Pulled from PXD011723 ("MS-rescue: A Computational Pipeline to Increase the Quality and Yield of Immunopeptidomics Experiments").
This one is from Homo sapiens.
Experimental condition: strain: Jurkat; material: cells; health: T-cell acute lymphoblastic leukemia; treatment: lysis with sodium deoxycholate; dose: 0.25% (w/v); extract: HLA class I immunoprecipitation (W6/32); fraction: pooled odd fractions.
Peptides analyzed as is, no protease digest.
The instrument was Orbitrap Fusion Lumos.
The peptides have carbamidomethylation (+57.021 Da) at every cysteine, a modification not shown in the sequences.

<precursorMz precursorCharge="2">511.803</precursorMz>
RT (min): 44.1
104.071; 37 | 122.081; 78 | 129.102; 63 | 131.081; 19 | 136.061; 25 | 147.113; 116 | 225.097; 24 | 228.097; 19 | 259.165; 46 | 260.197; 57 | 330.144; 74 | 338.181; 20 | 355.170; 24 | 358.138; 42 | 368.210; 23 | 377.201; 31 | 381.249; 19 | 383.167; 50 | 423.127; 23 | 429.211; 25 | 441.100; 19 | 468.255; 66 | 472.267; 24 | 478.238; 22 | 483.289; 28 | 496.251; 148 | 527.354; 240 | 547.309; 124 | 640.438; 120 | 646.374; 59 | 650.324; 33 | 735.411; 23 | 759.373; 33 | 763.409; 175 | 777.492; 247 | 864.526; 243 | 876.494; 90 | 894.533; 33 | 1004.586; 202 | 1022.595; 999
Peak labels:
147.113 → y1
260.197 → y2
527.354 → y5
640.438 → y6
777.492 → y7
864.526 → y8
483.289 → y9²⁺
383.167 → b4
496.251 → b5
650.324 → b7
763.409 → b8
876.494 → b9
129.102 → y1-H2O
228.097 → b3-H2O
478.238 → b5-H2O
131.081 → a2
355.170 → a4
468.255 → a5
735.411 → a8
1022.595 → precursor
225.097 → internal-SH
338.181 → internal-SHL
381.249 → internal-LPGL
Proposed sequence: GTSHLPGLLK (confident)
Elemental formula: C46H79N13O13
Explained intensity: 76%
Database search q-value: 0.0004
From protein: Tastin (TROAP, Q12815)
Location: 487-496
Species: Homo sapiens
Order taken from the database: P6-G7